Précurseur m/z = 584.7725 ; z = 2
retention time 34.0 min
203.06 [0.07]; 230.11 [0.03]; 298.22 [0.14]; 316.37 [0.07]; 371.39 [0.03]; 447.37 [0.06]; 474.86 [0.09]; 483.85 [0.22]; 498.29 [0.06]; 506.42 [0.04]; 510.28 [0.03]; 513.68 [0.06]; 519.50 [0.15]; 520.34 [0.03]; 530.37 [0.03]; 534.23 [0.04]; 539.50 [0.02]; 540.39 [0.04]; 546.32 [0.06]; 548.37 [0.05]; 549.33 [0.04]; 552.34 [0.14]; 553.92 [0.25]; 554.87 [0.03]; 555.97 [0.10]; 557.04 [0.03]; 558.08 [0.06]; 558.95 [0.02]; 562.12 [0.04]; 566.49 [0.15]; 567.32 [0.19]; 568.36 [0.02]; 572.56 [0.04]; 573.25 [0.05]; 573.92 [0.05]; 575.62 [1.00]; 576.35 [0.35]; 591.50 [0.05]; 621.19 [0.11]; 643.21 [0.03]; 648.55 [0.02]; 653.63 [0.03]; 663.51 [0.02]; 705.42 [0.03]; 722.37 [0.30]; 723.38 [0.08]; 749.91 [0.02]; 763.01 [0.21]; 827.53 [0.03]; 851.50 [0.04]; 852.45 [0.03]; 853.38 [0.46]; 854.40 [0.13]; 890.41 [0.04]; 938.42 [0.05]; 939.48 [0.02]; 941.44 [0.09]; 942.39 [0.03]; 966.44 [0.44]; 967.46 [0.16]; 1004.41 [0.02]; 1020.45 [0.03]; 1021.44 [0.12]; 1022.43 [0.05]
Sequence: TTIMTDETEK 99%
Modified residues: none
Explained intensity: 53%
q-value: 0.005
From protein: ADAM10 endopeptidase (CGI_10004989, K1PX12)
Species: Magallana gigas
Precursor neutral mass: 1167.530 Da
Order not fixed by the main ion series: D6-E9
What each peak is:
203.06 [0.07] = b2; 230.11 [0.03] = none; 298.22 [0.14] = b3-H2O; 316.37 [0.07] = none; 371.39 [0.03] = none; 447.37 [0.06] = b4; 474.86 [0.09] = y8-H2O++; 483.85 [0.22] = y8++; 498.29 [0.06] = none; 506.42 [0.04] = none; 510.28 [0.03] = none; 513.68 [0.06] = none; 519.50 [0.15] = none; 520.34 [0.03] = none; 530.37 [0.03] = b5-H2O; 534.23 [0.04] = y9++; 539.50 [0.02] = none; 540.39 [0.04] = none; 546.32 [0.06] = none; 548.37 [0.05] = b5; 549.33 [0.04] = none; 552.34 [0.14] = none; 553.92 [0.25] = none; 554.87 [0.03] = none; 555.97 [0.10] = none; 557.04 [0.03] = none; 558.08 [0.06] = none; 558.95 [0.02] = none; 562.12 [0.04] = none; 566.49 [0.15] = none; 567.32 [0.19] = none; 568.36 [0.02] = none; 572.56 [0.04] = none; 573.25 [0.05] = none; 573.92 [0.05] = none; 575.62 [1.00] = p-H2O++; 576.35 [0.35] = none; 591.50 [0.05] = none; 621.19 [0.11] = y5; 643.21 [0.03] = none; 648.55 [0.02] = none; 653.63 [0.03] = none; 663.51 [0.02] = none; 705.42 [0.03] = none; 722.37 [0.30] = y6; 723.38 [0.08] = y6 iso1; 749.91 [0.02] = none; 763.01 [0.21] = none; 827.53 [0.03] = none; 851.50 [0.04] = none; 852.45 [0.03] = none; 853.38 [0.46] = y7; 854.40 [0.13] = y7 iso1; 890.41 [0.04] = none; 938.42 [0.05] = none; 939.48 [0.02] = none; 941.44 [0.09] = none; 942.39 [0.03] = none; 966.44 [0.44] = y8; 967.46 [0.16] = y8 iso1; 1004.41 [0.02] = b9-H2O; 1020.45 [0.03] = none; 1021.44 [0.12] = none; 1022.43 [0.05] = b9

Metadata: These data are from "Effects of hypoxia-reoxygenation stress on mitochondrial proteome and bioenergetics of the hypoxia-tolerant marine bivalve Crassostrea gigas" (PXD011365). The biological source of the sample is Magallana gigas. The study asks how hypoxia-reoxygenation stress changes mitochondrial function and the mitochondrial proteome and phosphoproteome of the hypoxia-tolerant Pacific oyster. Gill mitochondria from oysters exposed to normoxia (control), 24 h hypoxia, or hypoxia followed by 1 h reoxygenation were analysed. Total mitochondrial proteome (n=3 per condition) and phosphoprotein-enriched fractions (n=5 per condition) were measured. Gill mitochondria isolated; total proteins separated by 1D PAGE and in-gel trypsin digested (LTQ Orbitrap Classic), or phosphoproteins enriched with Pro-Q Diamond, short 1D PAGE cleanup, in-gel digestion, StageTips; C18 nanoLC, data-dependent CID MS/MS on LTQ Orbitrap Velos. Sample details: material: gill mitochondria; extract: phosphoprotein-enriched mitochondrial proteins. Proteins were subjected to digestion with trypsin. The method of fragmentation was CID. Fragments were measured at unit resolution, so match them within 0.5 m/z.